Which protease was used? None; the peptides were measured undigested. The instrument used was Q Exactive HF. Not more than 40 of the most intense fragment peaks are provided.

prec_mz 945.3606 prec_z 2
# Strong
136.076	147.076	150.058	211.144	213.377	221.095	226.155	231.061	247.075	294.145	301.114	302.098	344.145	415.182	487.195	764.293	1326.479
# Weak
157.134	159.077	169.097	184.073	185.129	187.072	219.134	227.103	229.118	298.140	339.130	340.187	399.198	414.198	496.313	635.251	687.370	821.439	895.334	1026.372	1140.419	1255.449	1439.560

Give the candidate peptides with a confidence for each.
{"MDMKEEMMNDAIDDAM": 0.99}

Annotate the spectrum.
150.058 [y1] | 221.095 [y2] | 247.075 [b2] | 301.114 [int NDA] | 302.098 [int DDA] | 344.145 [int IDD] | 414.198 [int NDAI] | 415.182 [int DAID] | 635.251 [b5] | 764.293 [b6] | 895.334 [b7] | 1026.372 [b8] | 1140.419 [b9] | 1255.449 [b10] | 1326.479 [b11] | 1439.560 [b12]

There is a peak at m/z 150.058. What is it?
m/z 150.058 is due to y1, that is, the last residue (M), charge 1+.